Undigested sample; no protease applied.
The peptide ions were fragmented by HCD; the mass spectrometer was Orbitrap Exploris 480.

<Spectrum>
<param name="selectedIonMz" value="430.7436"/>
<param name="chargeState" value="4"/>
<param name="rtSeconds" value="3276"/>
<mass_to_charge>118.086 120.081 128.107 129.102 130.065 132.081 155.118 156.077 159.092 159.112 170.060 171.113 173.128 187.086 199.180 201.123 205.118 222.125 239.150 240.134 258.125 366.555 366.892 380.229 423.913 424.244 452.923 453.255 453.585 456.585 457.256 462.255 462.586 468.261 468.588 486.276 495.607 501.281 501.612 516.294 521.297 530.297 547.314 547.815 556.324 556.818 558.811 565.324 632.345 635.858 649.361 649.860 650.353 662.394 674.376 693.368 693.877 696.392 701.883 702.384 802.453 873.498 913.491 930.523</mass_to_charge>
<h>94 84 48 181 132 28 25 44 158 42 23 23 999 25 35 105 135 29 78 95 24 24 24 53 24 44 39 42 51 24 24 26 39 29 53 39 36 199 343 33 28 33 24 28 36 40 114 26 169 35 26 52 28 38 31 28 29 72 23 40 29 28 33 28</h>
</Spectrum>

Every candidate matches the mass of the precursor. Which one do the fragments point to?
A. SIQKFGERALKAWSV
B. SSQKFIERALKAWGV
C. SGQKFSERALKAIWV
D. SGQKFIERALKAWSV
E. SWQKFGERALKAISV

Choose A, SIQKFGERALKAWSV. Series b and y, matched ions: 7 for A, 1 for B, 1 for C, 3 for D and 4 for E.

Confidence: firm, 99%
Annotation: [(118.086, "y1+"), (120.081, "immonium F"), (159.092, "immonium W"), (173.128, "a2+"), (201.123, "b2+"), (205.118, "y2+"), (258.125, "internal-AW"), (521.297, "y9-H2O++"), (530.297, "y9++"), (556.818, "b10-H2O++"), (558.811, "y10++"), (632.345, "y11++"), (696.392, "y12++")]